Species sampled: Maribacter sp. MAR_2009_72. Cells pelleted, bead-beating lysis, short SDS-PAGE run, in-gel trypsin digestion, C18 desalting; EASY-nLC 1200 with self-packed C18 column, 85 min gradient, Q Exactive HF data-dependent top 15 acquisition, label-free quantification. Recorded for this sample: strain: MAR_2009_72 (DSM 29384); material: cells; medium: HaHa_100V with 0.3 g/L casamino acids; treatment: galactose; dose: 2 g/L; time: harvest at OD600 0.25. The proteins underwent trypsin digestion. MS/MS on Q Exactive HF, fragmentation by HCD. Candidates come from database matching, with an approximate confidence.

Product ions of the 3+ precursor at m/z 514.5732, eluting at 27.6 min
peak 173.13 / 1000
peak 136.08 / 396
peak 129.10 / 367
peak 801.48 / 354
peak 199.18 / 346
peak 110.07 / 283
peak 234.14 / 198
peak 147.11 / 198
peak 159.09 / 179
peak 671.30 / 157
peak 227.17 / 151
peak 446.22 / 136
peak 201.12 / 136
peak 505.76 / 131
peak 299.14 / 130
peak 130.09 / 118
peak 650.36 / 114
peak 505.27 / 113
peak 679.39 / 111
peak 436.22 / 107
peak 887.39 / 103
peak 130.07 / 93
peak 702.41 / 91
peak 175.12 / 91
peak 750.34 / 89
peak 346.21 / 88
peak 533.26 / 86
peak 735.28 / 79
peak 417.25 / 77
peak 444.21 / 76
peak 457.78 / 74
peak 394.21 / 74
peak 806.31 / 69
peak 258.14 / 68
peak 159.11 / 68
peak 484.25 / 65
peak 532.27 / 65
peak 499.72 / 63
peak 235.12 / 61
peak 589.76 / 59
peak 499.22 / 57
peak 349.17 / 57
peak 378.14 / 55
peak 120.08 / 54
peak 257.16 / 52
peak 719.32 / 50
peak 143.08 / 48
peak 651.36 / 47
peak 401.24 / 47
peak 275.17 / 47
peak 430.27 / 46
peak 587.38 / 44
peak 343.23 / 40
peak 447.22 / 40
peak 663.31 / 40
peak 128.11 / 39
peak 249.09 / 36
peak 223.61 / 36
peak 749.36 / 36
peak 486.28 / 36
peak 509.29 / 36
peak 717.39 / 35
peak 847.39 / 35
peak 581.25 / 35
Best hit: SLYYQHSMN(deam)AAQK - 99%
Mods: deamidation on N9; Matched intensity: 50%; Backbone bonds with an ion: 10 of 12; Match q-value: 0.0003
Fragment ions: y1 (147.11), y2 (275.17), y3 (346.21), y4 (417.25), y5 (532.27), y6 (663.31), y7 (750.34), y8 (887.39), y8++ (444.21), y10++ (589.76), y11++ (671.30), b2 (201.12), y1-H2O (129.10), y1-NH3 (130.09), y2-H2O (257.16), y2-NH3 (258.14), y9-H2O++ (499.22), y9-NH3++ (499.72), y10-NH3++ (581.25), y12-NH3++ (719.32), a2 (173.13), int. AA (143.08), imm(H) (110.07), imm(Y) (136.08)